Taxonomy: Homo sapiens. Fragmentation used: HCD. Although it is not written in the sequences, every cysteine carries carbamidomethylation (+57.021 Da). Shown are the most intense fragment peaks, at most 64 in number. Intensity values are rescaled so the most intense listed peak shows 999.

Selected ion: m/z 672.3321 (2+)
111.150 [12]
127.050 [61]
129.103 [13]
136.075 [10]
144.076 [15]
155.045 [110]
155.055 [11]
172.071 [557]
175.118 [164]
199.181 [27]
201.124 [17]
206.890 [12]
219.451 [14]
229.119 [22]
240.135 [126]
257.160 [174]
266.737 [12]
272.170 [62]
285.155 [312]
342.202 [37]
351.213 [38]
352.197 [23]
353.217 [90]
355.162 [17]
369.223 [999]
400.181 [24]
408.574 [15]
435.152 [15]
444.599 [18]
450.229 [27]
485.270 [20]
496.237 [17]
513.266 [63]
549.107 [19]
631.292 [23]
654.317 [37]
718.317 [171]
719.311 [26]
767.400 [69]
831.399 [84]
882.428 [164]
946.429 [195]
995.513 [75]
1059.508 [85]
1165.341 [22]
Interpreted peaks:
144.076: a2
155.045: b2-NH3
172.071: b2
175.118: y1
201.124: int. LS
229.119: int. ID
257.160: a3
272.170: y2
285.155: b3
342.202: int. IID
351.213: y3-H2O
352.197: y3-NH3
369.223: y3
485.270: a5
496.237: b5-NH3
513.266: b5
631.292: y5
654.317: y6-CH4SO
718.317: y6
767.400: y7-CH4SO
831.399: y7
882.428: y8-CH4SO
946.429: y8
995.513: y9-CH4SO
1059.508: y9
Rank 1: GNIIDLSM[+15.9949]DPPR (prob. 99%)
Modifications: oxidation on M8; Monoisotopic mass: 1342.6551 Da; Taxon: Homo sapiens